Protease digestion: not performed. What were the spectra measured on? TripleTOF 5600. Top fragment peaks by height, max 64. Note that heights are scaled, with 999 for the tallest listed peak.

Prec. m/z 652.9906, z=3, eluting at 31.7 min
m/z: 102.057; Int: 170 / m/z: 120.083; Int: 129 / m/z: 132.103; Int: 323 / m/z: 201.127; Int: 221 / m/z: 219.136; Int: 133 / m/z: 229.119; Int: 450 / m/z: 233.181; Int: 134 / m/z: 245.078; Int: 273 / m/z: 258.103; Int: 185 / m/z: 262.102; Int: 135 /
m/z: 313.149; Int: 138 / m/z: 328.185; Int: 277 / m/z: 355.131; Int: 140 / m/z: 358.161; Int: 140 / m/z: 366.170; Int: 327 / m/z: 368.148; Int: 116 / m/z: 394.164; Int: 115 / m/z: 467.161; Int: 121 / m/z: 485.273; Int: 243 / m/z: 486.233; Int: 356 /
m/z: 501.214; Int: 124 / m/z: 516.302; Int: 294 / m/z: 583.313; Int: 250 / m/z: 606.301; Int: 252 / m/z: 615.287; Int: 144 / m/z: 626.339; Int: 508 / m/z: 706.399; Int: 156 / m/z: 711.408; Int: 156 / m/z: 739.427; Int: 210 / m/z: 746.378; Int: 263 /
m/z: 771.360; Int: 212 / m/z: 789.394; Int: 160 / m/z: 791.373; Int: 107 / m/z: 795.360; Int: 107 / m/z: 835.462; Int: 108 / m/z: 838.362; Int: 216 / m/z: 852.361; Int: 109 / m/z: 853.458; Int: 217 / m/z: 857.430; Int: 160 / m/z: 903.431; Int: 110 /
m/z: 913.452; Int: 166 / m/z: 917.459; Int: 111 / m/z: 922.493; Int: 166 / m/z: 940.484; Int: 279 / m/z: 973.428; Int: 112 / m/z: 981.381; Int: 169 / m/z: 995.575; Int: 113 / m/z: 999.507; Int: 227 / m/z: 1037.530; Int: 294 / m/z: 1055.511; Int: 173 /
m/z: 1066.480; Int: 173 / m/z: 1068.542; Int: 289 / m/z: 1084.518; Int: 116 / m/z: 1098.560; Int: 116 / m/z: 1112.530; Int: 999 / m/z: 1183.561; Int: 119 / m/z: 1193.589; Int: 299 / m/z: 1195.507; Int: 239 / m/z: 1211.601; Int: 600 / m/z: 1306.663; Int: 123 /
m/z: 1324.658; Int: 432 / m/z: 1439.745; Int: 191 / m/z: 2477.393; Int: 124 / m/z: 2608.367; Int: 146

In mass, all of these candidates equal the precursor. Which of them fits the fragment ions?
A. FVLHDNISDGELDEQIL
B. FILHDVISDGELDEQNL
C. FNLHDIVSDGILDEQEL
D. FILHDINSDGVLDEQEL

D

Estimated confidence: secure, 99%
Annotated peaks:
120.083	Imm-F
132.103	y(1)
328.185	VLD internal
358.161	LDE internal
501.214	y(4)-NH3
606.301	b(11) 2+
626.339	b(5)
739.427	b(6)
835.462	b(7)-H2O
853.458	b(7)
913.452	b(16) 2+
922.493	b(8)-H2O
940.484	b(8)
1055.511	b(9)
1112.530	b(10)
1193.589	b(11)-H2O
1211.601	b(11)
1306.663	b(12)-H2O
1439.745	b(13)